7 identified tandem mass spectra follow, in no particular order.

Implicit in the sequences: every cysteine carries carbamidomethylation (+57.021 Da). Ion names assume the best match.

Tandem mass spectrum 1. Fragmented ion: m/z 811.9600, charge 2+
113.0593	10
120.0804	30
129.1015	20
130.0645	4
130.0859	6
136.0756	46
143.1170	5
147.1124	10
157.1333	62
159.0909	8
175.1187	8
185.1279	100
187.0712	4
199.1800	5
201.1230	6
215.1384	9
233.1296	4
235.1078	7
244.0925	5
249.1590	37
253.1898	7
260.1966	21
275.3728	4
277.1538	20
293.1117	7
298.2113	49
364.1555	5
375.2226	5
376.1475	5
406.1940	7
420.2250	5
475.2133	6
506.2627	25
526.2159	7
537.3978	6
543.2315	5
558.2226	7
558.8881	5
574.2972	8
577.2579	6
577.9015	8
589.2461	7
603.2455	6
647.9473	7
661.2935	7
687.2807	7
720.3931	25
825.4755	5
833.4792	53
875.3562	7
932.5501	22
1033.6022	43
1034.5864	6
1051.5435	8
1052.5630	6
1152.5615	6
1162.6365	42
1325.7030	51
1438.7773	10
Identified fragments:
- y1 +K, 147.1124
- y2 +I, 260.1966
- y3 +D, 375.2226
- y4 +M, 506.2627
- y6 +TI, 720.3931
- y7 +L, 833.4792
- y8 +V, 932.5501
- y9 +T, 1033.6022
- y10 +E, 1162.6365
- y11 +Y, 1325.7030
- y12 +L, 1438.7773
- b2 +AI, 185.1279
- b3 +L, 298.2113
- y1-H2O, 129.1015
- y1-NH3, 130.0859
- a2, 157.1333
- int(TV), 201.1230
- int(LT), 215.1384
- int(LY-CO), 249.1590
- int(LY), 277.1538
- int(YE), 293.1117
- int(LYE), 406.1940
- imm(Y), 136.0756
Assignment: AILYETVLTIMDIK (0.99)
Modifications: none
Theoretical neutral mass: 1621.9001 Da
Matched intensity: 73%
Cleavages seen: 11 of 13
Species: Homo sapiens
Order taken from the database: A1-I2, T9-I10

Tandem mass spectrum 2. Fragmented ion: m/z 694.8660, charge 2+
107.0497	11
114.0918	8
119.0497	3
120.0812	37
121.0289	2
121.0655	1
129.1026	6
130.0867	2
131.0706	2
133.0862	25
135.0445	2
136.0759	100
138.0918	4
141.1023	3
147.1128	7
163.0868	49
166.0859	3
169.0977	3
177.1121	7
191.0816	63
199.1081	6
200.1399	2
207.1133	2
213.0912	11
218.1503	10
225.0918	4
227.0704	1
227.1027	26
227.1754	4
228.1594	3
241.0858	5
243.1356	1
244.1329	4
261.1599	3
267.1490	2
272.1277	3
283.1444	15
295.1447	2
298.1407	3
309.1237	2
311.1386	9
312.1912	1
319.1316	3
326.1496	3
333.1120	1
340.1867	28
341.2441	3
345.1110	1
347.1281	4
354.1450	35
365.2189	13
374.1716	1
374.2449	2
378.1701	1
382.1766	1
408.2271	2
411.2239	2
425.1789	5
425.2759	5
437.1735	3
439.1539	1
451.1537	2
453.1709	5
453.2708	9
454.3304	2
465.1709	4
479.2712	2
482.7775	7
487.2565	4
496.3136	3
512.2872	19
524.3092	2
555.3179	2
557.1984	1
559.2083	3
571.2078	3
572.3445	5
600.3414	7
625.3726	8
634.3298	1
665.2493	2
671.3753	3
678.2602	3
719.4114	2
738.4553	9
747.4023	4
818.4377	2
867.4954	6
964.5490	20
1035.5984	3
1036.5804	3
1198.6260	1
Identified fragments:
- y1 +K, 147.1128
- y2 +A, 218.1503
- y3 +F, 365.2189
- y4 +F, 512.2872
- y5 +L, 625.3726
- y6 +L, 738.4553
- y7 +E, 867.4954
- y8 +P, 964.5490
- y8(2+), 482.7775
- b1 +(carb)-F, 191.0816
- b2 +Y, 354.1450
- b3 +A, 425.1789
- y1-H2O, 129.1026
- y1-NH3, 130.0867
- y2-H2O, 200.1399
- a1, 163.0868
- a2, 326.1496
- int(AP-CO), 141.1023
- int(AP), 169.0977
- int(PE-CO), 199.1081
- int(PE), 227.1027
- int(LL), 227.1754
- int(EL), 243.1356
- int(LF), 261.1599
- int(FF-CO), 267.1490
- int(FF), 295.1447
- int(APE), 298.1407
- int(PEL), 340.1867
- int(LLF), 374.2449
- int(LFF), 408.2271
- int(APEL), 411.2239
- int(PELL), 453.2708
- int(PELLF), 600.3414
- imm(F), 120.0812
- imm(Y), 136.0759
Assignment: (carb)-FYAPELLFFAK (0.99)
Modifications: carbamylation on the N-terminus
Theoretical neutral mass: 1387.7176 Da
Matched intensity: 70%
Cleavages seen: 10 of 10
Species: Homo sapiens
Order taken from the database: none

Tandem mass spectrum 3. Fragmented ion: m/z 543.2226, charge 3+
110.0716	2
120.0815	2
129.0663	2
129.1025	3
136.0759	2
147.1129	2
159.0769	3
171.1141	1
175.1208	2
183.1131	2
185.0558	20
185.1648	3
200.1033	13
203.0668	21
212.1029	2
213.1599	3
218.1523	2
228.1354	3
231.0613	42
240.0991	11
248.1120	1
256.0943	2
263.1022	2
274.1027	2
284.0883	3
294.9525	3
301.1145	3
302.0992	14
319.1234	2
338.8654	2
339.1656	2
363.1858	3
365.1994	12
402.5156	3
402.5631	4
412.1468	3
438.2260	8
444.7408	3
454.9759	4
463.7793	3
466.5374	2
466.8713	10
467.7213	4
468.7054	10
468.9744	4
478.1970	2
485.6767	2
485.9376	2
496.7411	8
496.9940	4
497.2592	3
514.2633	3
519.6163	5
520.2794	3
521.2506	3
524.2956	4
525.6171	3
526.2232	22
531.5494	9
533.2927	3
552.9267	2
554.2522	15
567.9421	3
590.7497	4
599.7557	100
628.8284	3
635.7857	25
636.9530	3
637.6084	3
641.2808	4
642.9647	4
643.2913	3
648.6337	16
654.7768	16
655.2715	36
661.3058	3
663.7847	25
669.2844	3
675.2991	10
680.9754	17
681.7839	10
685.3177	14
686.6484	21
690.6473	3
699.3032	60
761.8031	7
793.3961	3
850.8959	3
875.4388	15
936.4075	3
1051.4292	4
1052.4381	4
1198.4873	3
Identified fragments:
- y1 +K, 147.1129
- y3 +SE, 363.1858
- y5 +YD, 641.2808
- y8 +ASH, 936.4075
- y8(2+), 468.7054
- y9 +D, 1051.4292
- y9(2+), 526.2232
- y10(2+) +F, 599.7557
- y11(2+) +Q, 663.7847
- y12(2+) +A, 699.3032
- y12(3+), 466.5374
- b2 +DD, 231.0613
- b3 +A, 302.0992
- y1-H2O, 129.1025
- y10-H2O(2+), 590.7497
- y11-H2O(2+), 654.7768
- y11-NH3(2+), 655.2715
- b3-H2O, 284.0883
- b4-H2O, 412.1468
- b9-NH3(2+), 485.6767
- a2, 203.0668
- a3, 274.1027
- int(AS), 159.0769
- int(AQ), 200.1033
- int(FD), 263.1022
- imm(H), 110.0716
- imm(F), 120.0815
- imm(Y), 136.0759
- y9 isotope, 1052.4381
Assignment: DDAQFDASHYDSEK (0.99)
Modifications: none
Theoretical neutral mass: 1626.6434 Da
Matched intensity: 53%
Cleavages seen: 8 of 13
Species: Homo sapiens
Order taken from the database: A7-H9, Y10-D11, S12-E13

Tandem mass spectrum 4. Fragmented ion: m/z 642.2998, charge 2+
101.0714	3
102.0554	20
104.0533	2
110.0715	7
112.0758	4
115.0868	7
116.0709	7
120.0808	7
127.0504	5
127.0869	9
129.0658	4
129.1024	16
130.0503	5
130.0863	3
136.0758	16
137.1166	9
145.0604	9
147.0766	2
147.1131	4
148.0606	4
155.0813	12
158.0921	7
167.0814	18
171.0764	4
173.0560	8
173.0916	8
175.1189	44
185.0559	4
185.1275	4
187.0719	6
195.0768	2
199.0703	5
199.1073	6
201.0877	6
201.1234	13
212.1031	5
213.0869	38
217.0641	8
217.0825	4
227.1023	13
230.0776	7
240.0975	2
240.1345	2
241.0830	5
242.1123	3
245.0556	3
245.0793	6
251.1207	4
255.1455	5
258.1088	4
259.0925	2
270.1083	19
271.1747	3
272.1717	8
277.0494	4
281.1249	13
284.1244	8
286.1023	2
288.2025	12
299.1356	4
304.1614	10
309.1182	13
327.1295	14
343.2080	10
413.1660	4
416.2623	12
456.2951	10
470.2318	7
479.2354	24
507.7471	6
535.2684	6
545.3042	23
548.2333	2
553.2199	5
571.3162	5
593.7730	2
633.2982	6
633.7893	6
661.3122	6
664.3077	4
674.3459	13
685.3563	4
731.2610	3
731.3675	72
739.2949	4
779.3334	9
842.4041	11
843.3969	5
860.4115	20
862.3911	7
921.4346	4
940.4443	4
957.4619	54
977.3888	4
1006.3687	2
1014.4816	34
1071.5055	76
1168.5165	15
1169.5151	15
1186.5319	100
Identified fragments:
- y1 +R, 175.1189
- y2 +I, 288.2025
- y3 +Q, 416.2623
- y4 +E, 545.3042
- y5 +E, 674.3459
- y6 +G, 731.3675
- y7 +E, 860.4115
- y8 +P, 957.4619
- y8(2+), 479.2354
- y9 +G, 1014.4816
- y9(2+), 507.7471
- y10 +G, 1071.5055
- y11 +N(deam), 1186.5319
- y11(2+), 593.7730
- b2 +PN(deam), 213.0869
- b3 +G, 270.1083
- b4 +G, 327.1295
- b6 +PE, 553.2199
- b8 +GE, 739.2949
- y1-NH3, 158.0921
- y2-NH3, 271.1747
- y7-H2O, 842.4041
- y8-NH3, 940.4443
- y8-H2O(2+), 470.2318
- y11-H2O, 1168.5165
- y11-NH3, 1169.5151
- b2-H2O, 195.0768
- b4-H2O, 309.1182
- a3, 242.1123
- a4, 299.1356
- precursor-NH3(2+), 633.7893
- int(GP-CO), 127.0869
- int(N(deam)G-CO), 145.0604
- int(GP), 155.0813
- int(N(deam)G), 173.0560
- int(EG), 187.0719
- int(PE-CO), 199.1073
- int(GGP), 212.1031
- int(PE), 227.1023
- int(N(deam)GG), 230.0776
- int(EQ-H2O), 240.0975
- int(EE-H2O), 241.0830
- int(EQ), 258.1088
- int(EE), 259.0925
- int(GPE), 284.1244
- int(PEGE), 413.1660
- imm(Q), 101.0714
- imm(E), 102.0554
Assignment: PN(deam)GGPEGEEQIR (0.99)
Modifications: deamidation on N2
Theoretical neutral mass: 1282.5790 Da
Matched intensity: 71%
Cleavages seen: 11 of 11
Species: Homo sapiens
Order taken from the database: none

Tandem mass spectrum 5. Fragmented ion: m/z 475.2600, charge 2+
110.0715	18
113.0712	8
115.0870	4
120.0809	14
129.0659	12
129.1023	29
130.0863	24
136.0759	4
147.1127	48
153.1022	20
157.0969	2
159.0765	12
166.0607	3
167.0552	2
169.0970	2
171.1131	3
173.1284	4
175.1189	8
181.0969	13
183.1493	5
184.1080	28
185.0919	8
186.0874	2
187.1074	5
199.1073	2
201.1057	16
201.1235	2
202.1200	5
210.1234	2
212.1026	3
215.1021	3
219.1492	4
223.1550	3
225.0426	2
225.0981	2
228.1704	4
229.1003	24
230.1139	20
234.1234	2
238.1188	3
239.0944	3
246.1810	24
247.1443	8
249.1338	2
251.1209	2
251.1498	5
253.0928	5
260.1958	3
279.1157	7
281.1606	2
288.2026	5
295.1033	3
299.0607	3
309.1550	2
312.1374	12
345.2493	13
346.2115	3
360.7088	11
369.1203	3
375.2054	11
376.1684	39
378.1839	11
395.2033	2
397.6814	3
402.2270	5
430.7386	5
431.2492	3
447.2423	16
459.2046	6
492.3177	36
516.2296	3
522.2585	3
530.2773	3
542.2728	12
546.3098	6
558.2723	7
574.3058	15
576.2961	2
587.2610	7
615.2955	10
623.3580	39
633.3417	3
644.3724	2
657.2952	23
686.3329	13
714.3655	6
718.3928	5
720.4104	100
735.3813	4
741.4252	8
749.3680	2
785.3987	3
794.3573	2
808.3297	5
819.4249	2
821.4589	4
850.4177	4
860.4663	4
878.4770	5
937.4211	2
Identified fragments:
- y1 +K, 147.1127
- y2 +V, 246.1810
- y3 +V, 345.2493
- y4 +F, 492.3177
- y5 +M, 623.3580
- y6 +P, 720.4104
- y6(2+), 360.7088
- y7 +T, 821.4589
- y8 +G, 878.4770
- b2 +AG, 129.0659
- b3 +T, 230.1139
- y1-H2O, 129.1023
- y1-NH3, 130.0863
- y2-H2O, 228.1704
- y7-H2O(2+), 402.2270
- y8-H2O, 860.4663
- y8-H2O(2+), 430.7386
- b3-H2O, 212.1026
- b4-H2O, 309.1550
- b6-H2O, 587.2610
- b7-H2O, 686.3329
- b8-H2O, 785.3987
- a3, 202.1200
- int(GT), 159.0765
- int(TP-CO), 171.1131
- int(TP-H2O), 181.0969
- int(TP), 199.1073
- int(PM-CO), 201.1057
- int(FV-CO), 219.1492
- int(PM), 229.1003
- int(FV), 247.1443
- int(MF-CO), 251.1209
- int(MF), 279.1157
- int(FVV), 346.2115
- int(PMF), 376.1684
- int(MFV), 378.1839
- int(PMFVV), 574.3058
- imm(F), 120.0809
Assignment: AGTPMFVVK (0.90)
Modifications: none
Theoretical neutral mass: 948.5103 Da
Matched intensity: 63%
Cleavages seen: 8 of 8
Species: Homo sapiens
Order taken from the database: none

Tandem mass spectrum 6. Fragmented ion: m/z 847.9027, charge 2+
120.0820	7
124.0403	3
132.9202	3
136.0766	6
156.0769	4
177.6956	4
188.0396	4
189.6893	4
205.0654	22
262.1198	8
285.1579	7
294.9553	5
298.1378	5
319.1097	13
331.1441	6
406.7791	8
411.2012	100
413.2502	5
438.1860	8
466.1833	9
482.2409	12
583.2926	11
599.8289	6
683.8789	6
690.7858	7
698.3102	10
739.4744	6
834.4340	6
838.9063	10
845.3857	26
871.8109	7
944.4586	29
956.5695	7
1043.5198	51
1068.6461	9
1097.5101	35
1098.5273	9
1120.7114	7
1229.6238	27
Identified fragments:
- y1 +H, 156.0769
- y4 +PTG, 411.2012
- y5 +A, 482.2409
- y6 +T, 583.2926
- y7 +D, 698.3102
- y8 +F, 845.3857
- y9 +V, 944.4586
- y10 +V, 1043.5198
- y12 +SV, 1229.6238
- b2 +GM(ox), 205.0654
- b3 +N, 319.1097
- b4 +F, 466.1833
- a4, 438.1860
- precursor-H2O(2+), 838.9063
- int(NF), 262.1198
- imm(F), 120.0820
Assignment: GM(ox)NFSVVVFDTAPTGH (0.99)
Modifications: oxidation on M2
Theoretical neutral mass: 1693.7770 Da
Matched intensity: 68%
Cleavages seen: 11 of 15
Species: Homo sapiens
Order taken from the database: G1-M2, S5-V6, P13-G15

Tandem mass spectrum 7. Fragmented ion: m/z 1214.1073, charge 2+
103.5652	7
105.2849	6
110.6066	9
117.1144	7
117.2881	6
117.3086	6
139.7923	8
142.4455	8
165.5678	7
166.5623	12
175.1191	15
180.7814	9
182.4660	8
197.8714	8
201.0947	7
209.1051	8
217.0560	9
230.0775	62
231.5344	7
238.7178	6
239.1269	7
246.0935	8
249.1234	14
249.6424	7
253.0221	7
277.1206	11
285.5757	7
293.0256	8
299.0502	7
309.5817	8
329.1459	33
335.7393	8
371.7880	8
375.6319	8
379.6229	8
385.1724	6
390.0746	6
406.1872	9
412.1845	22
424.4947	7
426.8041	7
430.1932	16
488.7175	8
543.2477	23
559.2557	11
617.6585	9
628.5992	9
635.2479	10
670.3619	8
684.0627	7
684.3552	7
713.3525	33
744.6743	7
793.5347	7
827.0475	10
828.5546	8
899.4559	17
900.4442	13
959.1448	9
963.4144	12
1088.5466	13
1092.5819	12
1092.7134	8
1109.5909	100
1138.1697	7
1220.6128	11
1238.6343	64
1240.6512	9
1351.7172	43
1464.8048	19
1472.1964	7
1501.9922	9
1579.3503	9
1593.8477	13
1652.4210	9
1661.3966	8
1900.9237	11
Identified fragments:
- y1 +R, 175.1191
- y3 +AC, 406.1872
- y4 +H, 543.2477
- y6 +GI, 713.3525
- y8 +SV, 899.4559
- y10 +PL, 1109.5909
- y11 +E, 1238.6343
- y12 +I, 1351.7172
- y13 +L, 1464.8048
- b2 +DN, 230.0775
- b3 +V, 329.1459
- b4 +T, 430.1932
- b9, 963.4144
- y11-H2O, 1220.6128
- b4-H2O, 412.1845
- b5-H2O, 559.2557
- int(HA), 209.1051
- int(TF), 249.1234
- int(FE), 277.1206
Assignment: DNVTFEEGALIEPLSVGIHACR (0.99)
Modifications: only the fixed ones
Theoretical neutral mass: 2426.1900 Da
Matched intensity: 52%
Cleavages seen: 12 of 21
Species: Homo sapiens
Order taken from the database: D1-N2, F5-A9, P13-L14, S15-V16, G17-I18, A20-C21

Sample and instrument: In terms of species, the sample is from Homo sapiens. Ions fragmented via HCD.